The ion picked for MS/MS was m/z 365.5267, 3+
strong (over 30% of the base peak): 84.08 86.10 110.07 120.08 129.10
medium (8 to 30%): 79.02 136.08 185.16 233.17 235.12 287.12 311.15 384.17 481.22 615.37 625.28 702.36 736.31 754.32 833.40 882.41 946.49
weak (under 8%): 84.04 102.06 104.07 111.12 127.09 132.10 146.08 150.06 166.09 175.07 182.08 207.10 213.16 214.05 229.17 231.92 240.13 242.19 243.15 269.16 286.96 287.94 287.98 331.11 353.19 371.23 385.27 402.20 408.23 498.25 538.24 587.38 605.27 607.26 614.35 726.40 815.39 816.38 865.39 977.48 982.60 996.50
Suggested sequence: VIKESGPPHM (near certain, 99%)
Mods: none; Chemical formula: C48H79N13O14S; Intensity explained: 51%; Cleavages seen: 9 of 9
Fragment ions:
150.06  y(1)
287.12  y(2)
384.17  y(3)
481.22  y(4)
538.24  y(5)
625.28  y(6)
754.32  y(7)
882.41  y(8)
498.25  y(9) 2+
213.16  b(2)
614.35  b(6)
607.26  y(6)-H2O
736.31  y(7)-H2O
865.39  y(8)-NH3
977.48  y(9)-H2O
185.16  a(2)
235.12  internal PH
242.19  internal IK
371.23  internal IKE
402.20  internal KESG
84.04  E-H2O immonium
84.08  K-NH3 immonium
86.10  L/I immonium
102.06  E immonium
110.07  H immonium

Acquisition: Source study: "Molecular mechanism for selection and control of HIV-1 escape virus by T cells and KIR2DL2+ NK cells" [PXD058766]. The study covers Homo sapiens and Human immunodeficiency virus 1. Experimental condition: strain: CD4.221-C*12:02; material: B lymphoblastoid cells; treatment: HIV-1 NL4-3 PolV472A infection; genotype: virus Pol V472A mutant; time: 3 days post infection; extract: HLA class I peptides (W6/32 immunoprecipitation); fraction: odd fraction pool. Data were acquired on peptides that had not been treated with a protease. For these measurements the instrument was Q Exactive HF.